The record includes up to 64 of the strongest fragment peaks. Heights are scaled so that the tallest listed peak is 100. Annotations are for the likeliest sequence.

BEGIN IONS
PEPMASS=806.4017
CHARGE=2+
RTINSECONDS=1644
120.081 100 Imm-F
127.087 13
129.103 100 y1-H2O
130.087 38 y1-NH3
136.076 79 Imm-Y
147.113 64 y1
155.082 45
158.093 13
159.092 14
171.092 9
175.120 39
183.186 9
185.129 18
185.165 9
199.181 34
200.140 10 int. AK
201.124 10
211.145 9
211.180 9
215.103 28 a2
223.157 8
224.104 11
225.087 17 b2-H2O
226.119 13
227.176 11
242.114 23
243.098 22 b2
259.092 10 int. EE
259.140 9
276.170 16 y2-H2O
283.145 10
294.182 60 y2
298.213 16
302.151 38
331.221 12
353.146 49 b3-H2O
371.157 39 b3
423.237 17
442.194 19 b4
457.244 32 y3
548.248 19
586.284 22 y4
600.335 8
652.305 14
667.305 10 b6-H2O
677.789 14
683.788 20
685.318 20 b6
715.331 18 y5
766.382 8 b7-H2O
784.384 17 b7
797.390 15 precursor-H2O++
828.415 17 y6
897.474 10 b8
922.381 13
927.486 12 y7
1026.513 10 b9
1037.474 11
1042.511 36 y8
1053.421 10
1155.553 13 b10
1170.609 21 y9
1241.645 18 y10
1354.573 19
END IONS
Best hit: [Delta:H(2)C(2)]-ESQAKDVIEEYFK (90%)
Mods: an acetaldehyde adduct on the N-terminus; Monoisotopic mass: 1610.7828 Da; Intensity explained: 64%; Source protein: Small ribosomal subunit protein eS12 (RPS12, P25398); Organism: Homo sapiens; Order not fixed by the main ion series: E1-S2

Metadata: Sample species: Homo sapiens. The sample: strain: Panc-1; material: pancreatic ductal adenocarcinoma cells; treatment: pull-down with bait Flag-PAI-1; extract: anti-Flag immunoprecipitate. Proteolytic enzyme: trypsin. Instrument = Q Exactive Plus; fragmentation = HCD.